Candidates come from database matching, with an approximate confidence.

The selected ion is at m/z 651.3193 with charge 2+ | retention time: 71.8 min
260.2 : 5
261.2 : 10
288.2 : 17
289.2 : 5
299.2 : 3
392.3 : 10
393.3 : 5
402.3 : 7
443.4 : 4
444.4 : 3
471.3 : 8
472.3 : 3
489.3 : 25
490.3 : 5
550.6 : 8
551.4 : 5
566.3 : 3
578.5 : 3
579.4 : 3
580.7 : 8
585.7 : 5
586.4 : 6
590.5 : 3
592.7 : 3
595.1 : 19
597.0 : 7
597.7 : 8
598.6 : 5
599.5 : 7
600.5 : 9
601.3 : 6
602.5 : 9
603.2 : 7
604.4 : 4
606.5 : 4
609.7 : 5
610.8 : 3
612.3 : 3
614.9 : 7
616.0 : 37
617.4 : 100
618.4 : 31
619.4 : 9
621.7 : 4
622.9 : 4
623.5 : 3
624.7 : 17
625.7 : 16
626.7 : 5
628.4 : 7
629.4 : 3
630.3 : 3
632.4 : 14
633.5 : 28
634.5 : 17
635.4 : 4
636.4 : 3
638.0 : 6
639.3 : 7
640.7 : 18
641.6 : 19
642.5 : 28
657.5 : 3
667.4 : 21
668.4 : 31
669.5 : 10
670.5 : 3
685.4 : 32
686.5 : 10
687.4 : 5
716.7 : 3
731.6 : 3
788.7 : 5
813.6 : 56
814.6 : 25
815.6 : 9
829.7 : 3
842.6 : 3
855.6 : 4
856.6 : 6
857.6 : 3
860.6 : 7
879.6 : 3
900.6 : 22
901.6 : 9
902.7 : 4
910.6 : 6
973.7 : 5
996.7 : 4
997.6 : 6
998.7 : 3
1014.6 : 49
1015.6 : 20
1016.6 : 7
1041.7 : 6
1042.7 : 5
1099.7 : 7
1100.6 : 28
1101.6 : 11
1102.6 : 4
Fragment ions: {"260.2": "a2", "261.2": "y3", "288.2": "b2", "392.3": "y4", "402.3": "b3", "471.3": "b4-H2O", "489.3": "b4", "490.3": "b4+i", "586.4": "b5", "595.1": "y11^2", "600.5": "y6-NH3", "617.4": "y6", "618.4": "y6+i", "642.5": "precursor-H2O^2", "667.4": "b6-H2O", "668.4": "b6-NH3", "669.5": "b6-NH3+i", "685.4": "b6", "686.5": "b6+i", "813.6": "y8", "814.6": "y8+i", "900.6": "y9", "901.6": "y9+i", "910.6": "b8", "997.6": "y10-NH3", "998.7": "y10-NH3+i", "1014.6": "y10", "1015.6": "y10+i", "1041.7": "b9", "1042.7": "b9+i"}
Shortlist:
1. LC[Propionamide]NSPVPQMGGK 90%
Modified residues: propionamide on C2 | Molecular formula: C54H92N16O17S2 | Calculated monoisotopic mass: 1300.6268 Da | Order not shown by the fragments: P7-Q8, G10-K12

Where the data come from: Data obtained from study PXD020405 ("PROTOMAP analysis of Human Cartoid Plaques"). The sample is from Homo sapiens. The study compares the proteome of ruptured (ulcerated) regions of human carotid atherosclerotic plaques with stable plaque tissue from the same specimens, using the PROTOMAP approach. Conditions of this sample: material: carotid atherosclerotic plaque tissue; clinical group: carotid atherosclerosis; method: SDS-PAGE in-gel tryptic digest, label-free LC-MS/MS; fraction: gel band 2. Digestion: trypsin. Dissociation method: CID. Expect fragment mass errors of up to 0.5 m/z.